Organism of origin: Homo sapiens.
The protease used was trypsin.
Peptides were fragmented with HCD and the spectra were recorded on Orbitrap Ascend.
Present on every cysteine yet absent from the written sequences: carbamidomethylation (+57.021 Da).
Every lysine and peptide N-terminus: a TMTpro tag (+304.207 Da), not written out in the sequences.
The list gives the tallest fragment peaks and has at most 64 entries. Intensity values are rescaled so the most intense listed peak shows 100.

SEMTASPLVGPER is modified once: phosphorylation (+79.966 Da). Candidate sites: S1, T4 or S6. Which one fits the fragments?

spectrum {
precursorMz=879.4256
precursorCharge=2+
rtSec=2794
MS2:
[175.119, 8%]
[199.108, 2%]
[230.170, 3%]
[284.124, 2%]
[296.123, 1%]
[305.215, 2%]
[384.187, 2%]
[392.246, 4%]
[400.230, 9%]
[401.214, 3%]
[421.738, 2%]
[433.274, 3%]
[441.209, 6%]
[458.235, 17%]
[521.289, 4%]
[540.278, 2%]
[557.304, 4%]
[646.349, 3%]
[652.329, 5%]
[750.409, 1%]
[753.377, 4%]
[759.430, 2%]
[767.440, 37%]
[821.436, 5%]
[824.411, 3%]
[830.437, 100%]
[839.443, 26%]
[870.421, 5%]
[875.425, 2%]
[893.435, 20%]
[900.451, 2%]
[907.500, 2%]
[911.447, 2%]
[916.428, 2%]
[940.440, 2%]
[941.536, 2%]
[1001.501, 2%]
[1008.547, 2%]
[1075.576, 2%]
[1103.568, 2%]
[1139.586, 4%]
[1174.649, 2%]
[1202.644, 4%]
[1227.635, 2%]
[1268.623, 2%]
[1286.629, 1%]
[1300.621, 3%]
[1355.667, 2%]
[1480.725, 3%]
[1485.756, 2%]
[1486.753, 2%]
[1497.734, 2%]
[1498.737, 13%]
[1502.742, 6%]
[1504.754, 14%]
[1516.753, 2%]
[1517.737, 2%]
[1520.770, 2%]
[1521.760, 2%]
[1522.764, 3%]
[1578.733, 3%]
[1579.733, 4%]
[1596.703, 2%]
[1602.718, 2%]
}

Ion(s) b4+ at 753.377 and b5+ at 824.411: match for S6, no match for T4. A fit to b2+ at 521.289, b3+ at 652.329 and b4+ at 753.377 is obtained with S6 and not with S1. The modification sits at S6, so the peptide is SEMTAS[Phospho]PLVGPER.

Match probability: 0.99
Peak identities: y1+ (175.119), y3+ (401.214), y4+ (458.235), y5+ (557.304), y7+ (767.440), b1+ (392.246), b2+ (521.289), b3+ (652.329), b4+ (753.377), b5+ (824.411), b9+ (1300.621), y3-NH3+ (384.187), y4-NH3+ (441.209), y5-NH3+ (540.278), y7-NH3+ (750.409), y8-H2O+ (916.428), y9-H3PO4+ (907.500), y10-H3PO4+ (1008.547), y11-H3PO4+ (1139.586), y12-H3PO4+ (1268.623), b6-H3PO4+ (893.435), b8-H3PO4+ (1103.568), b9-H3PO4+ (1202.644), b12-H3PO4+ (1485.756), precursor-H3PO4++ (830.437), precursor-H2O++ (870.421), internal GPE (284.124), intact tag (305.215), b12-H3PO4+ isotope (1486.753)